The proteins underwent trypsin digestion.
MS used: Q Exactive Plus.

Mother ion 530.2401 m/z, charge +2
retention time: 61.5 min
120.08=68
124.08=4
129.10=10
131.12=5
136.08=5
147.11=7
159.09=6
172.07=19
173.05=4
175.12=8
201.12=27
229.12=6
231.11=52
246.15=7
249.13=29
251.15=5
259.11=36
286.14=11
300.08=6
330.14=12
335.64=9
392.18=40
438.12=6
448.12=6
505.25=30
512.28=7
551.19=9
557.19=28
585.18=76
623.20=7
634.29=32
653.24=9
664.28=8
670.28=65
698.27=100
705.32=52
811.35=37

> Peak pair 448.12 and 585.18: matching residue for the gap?
Gap 137.06: histidine (H), residue mass 137.06.

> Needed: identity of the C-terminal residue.
Valine, written V.

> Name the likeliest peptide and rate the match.
#1 FGY(+79.97)HIIMV (probable, 95%)

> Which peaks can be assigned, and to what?
249.13,y2
448.12,b3
585.18,b4
698.27,b5
811.35,b6
557.19,a4
670.28,a5
438.12,int(GY(+79.97)H)
120.08,Imm-F
136.08,Imm-Y

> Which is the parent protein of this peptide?
Peptidyl-prolyl cis-trans isomerase NIMA-interacting 4 (PIN4, Q9Y237), residues 120 to 127.

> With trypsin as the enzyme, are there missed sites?
None were missed.

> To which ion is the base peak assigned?
The peak at m/z 698.27 belongs to b5, i.e. the first 5 residues (FGYHI), charge 1+.